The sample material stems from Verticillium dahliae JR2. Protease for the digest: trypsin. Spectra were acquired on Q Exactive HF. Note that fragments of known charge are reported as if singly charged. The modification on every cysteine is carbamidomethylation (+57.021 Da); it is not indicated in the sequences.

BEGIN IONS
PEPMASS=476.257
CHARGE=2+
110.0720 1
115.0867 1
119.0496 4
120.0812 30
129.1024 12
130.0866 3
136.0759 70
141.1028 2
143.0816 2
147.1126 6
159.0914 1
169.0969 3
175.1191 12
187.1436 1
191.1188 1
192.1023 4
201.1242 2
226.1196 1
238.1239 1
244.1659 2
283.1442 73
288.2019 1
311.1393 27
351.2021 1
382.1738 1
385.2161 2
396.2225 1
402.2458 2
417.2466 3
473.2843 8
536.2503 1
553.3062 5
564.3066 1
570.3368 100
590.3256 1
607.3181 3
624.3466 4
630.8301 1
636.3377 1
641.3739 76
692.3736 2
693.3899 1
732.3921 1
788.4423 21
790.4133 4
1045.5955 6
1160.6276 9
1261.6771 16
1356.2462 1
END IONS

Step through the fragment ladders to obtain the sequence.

The precursor ion at m/z 476.257 carries charge 2+, so its neutral mass is 950.499 Da.

y ions: C-terminus first, starting mass water plus a proton (19.018):
y1 175.1191: +156.1013 = R
y2 288.2019: +113.0828 = L/I
y3 402.2458: +114.0439 = N
y4 473.2843: +71.0385 = A
y5 570.3368: +97.0525 = P
y6 641.3739: +71.0371 = A
y7 788.4423: +147.0684 = F
Intact peptide (MH+) less the final y ion: 163.06 = Y

Here is the b series, read from the N-terminus and starting from a proton (1.007):
b2 311.1393: +310.1320 = tentatively F + Y, order unknown
b3 382.1738: +71.0345 = A

The peptide comes out as YFAPANLR, calculated mass 950.497 Da. The masses do not tell L from I, so that choice is not read from the ladders.

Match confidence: 99%
Peaks accounted for: y1 175.1191, y2 288.2019, y3 402.2458, y4 473.2843, y5 570.3368, y6 641.3739, y7 788.4423, b2 311.1393, b3 382.1738, y3-NH3 385.2161, y5-NH3 553.3062, y6-NH3 624.3466, a2 283.1442, int(AP-CO) 141.1028, int(AP) 169.0969, int(PANL) 396.2225, imm F 120.0812, imm Y 136.0759